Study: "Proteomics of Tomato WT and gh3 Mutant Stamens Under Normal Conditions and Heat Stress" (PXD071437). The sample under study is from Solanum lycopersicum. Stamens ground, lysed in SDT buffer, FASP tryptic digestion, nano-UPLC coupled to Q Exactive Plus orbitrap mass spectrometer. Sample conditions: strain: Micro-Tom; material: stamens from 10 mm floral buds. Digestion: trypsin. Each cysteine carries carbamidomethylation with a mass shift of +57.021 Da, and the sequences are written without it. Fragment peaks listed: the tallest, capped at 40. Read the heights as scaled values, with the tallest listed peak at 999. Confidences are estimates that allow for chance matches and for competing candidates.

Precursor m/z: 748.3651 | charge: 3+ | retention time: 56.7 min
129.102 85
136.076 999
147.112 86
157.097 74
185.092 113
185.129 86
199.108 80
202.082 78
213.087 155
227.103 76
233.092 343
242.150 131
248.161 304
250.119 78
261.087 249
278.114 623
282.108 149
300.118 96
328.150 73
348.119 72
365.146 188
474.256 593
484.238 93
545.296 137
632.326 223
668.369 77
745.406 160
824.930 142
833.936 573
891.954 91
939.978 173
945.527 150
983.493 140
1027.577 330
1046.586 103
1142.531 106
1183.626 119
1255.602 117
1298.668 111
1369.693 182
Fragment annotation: y1-H2O = 129.10 | imm(Y) = 136.08 | y1 = 147.11 | int(SP-CO) = 157.10 | int(SP) = 185.09 | int(PT) = 199.11 | int(NS) = 202.08 | int(PD) = 213.09 | int(PE) = 227.10 | y2 = 248.16 | a2 = 250.12 | b2-NH3 = 261.09 | b2 = 278.11 | int(SPD-H2O) = 282.11 | int(SPD) = 300.12 | int(PET) = 328.15 | b3-NH3 = 348.12 | b3 = 365.15 | y4 = 474.26 | int(PTVAD) = 484.24 | y5 = 545.30 | y6 = 632.33 | y7 = 745.41 | y16-H2O^2 = 824.93 | y16^2 = 833.94 | y18^2 = 939.98 | y9 = 945.53 | y19^2 = 983.49 | y11 = 1183.63 | y12 = 1298.67 | y13 = 1369.69
Peptide call: YNSPDPTVADHTSILSAPETK
Match probability: 99%
Modified residues: none
Molecular formula: C97H151N25O36
Mass error: -0.8 ppm
Bonds covered: 13 of 20
Taxon: Solanum lycopersicum
Order not fixed by the main ion series: Y1-N2, P4-D5, P6-V8, H11-T12, S13-I14, P18-E19